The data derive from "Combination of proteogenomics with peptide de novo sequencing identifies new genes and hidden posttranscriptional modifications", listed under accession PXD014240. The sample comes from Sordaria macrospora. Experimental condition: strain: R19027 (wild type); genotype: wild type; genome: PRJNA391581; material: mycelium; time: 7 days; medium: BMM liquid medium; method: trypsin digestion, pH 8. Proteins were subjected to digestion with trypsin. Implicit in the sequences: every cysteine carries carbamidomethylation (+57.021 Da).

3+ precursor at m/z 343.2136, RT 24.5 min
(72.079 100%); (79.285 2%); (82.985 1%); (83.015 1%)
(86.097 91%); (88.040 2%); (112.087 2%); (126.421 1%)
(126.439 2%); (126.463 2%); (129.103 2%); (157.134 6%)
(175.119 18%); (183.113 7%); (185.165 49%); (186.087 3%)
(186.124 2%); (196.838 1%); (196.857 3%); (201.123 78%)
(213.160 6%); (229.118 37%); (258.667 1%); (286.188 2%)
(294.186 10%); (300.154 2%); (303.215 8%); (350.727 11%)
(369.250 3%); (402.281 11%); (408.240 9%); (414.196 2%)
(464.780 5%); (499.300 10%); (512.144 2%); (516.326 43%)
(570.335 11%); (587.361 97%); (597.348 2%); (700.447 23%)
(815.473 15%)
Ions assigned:
175.119	y1 +R
303.215	y2 +K
402.281	y3 +V
516.326	y4 +N
258.667	y4 2+
587.361	y5 +A
294.186	y5 2+
700.447	y6 +L
350.727	y6 2+
815.473	y7 +D
408.240	y7 2+
464.780	y8 2+ +L
213.160	b2 +VL
286.188	y2-NH3
499.300	y4-NH3
570.335	y5-NH3
185.165	a2
186.087	AN internal
201.123	LD-CO internal
229.118	LD internal
300.154	DLA internal
414.196	DLAN internal
72.079	imm V
86.097	imm L/I
88.040	imm D
112.087	imm R-NH3
Ranking:
- VLDLANVKR	0.99
Mods: none
Molecular formula: C45H82N14O13
Monoisotopic mass: 1026.6186 Da
Intensity explained: 95%
Cleavages seen: 8 of 8